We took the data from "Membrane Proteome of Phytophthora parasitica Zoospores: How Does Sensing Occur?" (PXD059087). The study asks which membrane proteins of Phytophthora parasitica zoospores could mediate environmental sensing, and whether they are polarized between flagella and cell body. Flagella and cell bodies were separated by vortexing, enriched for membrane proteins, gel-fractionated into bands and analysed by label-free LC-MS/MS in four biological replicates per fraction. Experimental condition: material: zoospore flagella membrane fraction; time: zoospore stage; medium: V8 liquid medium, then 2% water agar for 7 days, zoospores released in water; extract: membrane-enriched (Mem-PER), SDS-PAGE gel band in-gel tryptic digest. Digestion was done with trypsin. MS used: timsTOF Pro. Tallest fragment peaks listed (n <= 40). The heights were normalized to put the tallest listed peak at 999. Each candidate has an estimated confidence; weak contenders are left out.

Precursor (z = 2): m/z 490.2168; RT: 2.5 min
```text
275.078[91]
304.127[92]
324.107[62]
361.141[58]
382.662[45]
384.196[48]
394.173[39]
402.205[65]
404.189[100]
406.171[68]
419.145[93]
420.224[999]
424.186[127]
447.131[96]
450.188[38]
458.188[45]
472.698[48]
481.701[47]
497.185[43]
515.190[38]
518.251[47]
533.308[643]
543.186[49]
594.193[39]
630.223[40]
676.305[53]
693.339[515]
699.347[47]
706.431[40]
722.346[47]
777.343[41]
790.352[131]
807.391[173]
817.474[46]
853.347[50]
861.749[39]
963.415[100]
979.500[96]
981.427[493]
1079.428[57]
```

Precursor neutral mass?
A neutral mass of 978.419 Da follows from (m/z − 1.00728) × 2.

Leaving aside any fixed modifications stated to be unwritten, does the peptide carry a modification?
Yes, the peptide is modified: carbamidomethylation on C4.

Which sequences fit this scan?
GDNC(cam)ISTGR
Estimated probability: 0.99
Could also be: none

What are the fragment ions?
y4 420.224; y5 533.308; y6 693.339; y7 807.391; y7-NH3 790.352; y7++ 404.189; b4 447.131; y4-H2O 402.205; y6-NH3 676.305; b5-NH3 543.186; precursor-NH3++ 481.701; b6-NH3 630.223

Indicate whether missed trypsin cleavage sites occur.
Zero missed sites.

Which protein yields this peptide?
Nucleoside diphosphate kinase (L914_20849, W2M5G5), residues 177 to 185; it is shared, with other genes numbering 2.